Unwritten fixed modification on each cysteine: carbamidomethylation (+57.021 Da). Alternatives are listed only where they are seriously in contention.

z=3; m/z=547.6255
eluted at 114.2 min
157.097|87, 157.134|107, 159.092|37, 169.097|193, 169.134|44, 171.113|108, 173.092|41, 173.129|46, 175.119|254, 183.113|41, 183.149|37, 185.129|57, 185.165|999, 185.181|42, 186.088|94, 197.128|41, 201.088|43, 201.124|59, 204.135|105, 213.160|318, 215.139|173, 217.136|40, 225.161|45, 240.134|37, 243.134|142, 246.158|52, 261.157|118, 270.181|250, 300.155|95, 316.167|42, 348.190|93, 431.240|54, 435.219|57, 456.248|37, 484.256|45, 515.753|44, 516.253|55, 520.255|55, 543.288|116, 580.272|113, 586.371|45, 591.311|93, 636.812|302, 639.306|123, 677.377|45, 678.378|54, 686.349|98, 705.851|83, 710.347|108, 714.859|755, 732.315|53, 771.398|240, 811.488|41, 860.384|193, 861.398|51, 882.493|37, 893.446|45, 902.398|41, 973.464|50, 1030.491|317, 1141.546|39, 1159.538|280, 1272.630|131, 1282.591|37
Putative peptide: no confident match
Precursor neutral mass: 1639.855 Da

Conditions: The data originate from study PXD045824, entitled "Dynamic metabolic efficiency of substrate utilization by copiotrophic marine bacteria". Organisms in this study: Alteromonas macleodii and Ruegeria pomeroyi DSS-3. The sample: strain: DSS-3; material: cells; medium: acetate. The enzyme used for digestion was trypsin. Source instrument: Orbitrap Fusion.